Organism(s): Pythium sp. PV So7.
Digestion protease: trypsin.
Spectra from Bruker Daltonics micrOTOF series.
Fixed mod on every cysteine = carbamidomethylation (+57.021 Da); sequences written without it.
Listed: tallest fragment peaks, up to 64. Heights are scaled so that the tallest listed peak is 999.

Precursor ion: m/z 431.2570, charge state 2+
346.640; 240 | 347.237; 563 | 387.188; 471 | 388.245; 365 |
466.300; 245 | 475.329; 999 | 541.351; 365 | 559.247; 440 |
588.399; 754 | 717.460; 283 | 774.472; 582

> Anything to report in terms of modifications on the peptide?
Modifications to report: none.

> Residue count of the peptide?
8 residues long.

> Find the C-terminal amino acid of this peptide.
Lysine, written K.

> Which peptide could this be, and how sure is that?
- SGELKLSK (98%)

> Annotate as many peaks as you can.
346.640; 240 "?" | 347.237; 563 "?" | 387.188; 471 "b(4)" | 388.245; 365 "?" |
466.300; 245 "?" | 475.329; 999 "y(4)" | 541.351; 365 "?" | 559.247; 440 "?" |
588.399; 754 "y(5)" | 717.460; 283 "y(6)" | 774.472; 582 "y(7)"